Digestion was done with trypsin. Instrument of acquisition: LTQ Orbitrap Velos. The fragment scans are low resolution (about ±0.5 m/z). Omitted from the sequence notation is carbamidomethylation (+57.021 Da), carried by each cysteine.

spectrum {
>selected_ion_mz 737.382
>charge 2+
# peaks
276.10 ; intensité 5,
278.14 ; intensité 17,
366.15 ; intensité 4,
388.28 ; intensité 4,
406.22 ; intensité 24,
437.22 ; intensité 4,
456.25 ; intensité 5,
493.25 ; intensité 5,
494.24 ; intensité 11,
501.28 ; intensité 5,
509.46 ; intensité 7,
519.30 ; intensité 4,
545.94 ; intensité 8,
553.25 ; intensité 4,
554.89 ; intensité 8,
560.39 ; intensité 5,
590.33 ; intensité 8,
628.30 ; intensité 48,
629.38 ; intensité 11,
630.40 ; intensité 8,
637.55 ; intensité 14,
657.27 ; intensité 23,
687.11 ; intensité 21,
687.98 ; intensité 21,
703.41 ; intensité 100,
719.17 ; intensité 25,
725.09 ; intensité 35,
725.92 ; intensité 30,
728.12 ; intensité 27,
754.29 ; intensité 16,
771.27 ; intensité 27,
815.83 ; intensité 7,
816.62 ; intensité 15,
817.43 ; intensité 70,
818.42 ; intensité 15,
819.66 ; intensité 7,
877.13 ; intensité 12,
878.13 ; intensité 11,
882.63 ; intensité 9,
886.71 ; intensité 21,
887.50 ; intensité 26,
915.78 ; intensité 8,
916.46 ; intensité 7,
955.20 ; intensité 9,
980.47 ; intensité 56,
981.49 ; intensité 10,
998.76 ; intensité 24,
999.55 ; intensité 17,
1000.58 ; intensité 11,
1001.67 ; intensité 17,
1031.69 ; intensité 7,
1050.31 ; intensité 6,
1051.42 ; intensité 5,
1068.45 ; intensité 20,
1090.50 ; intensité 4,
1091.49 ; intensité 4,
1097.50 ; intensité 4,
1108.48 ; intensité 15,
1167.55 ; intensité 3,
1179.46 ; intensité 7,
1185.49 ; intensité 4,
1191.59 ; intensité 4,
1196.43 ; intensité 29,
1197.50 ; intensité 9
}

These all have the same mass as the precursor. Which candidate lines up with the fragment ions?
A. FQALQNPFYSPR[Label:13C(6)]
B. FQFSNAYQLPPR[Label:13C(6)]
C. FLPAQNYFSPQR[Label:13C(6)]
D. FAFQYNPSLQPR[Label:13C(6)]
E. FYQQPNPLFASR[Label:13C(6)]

D fits best.

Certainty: 99%
Matched peaks: y2 +PR[Label:13C(6)] 278.14 | y3 +Q 406.22 | y4 +L 519.30 | y6 +PS 703.41 | y7 +N 817.43 | y8 +Y 980.47 | y9 +Q 1108.48 | y9++ 554.89 | y10++ +F 628.30 | b3 +FAF 366.15 | b4 +Q 494.24 | b5 +Y 657.27 | b6 +N 771.27 | b9 +PSL 1068.45 | b10 +Q 1196.43 | y3-H2O 388.28 | y4-H2O 501.28 | y9-H2O 1090.50 | b6-NH3 754.29 | b10-NH3 1179.46 | y7 M+1 818.42 | y8 M+1 981.49 | b10 M+1 1197.50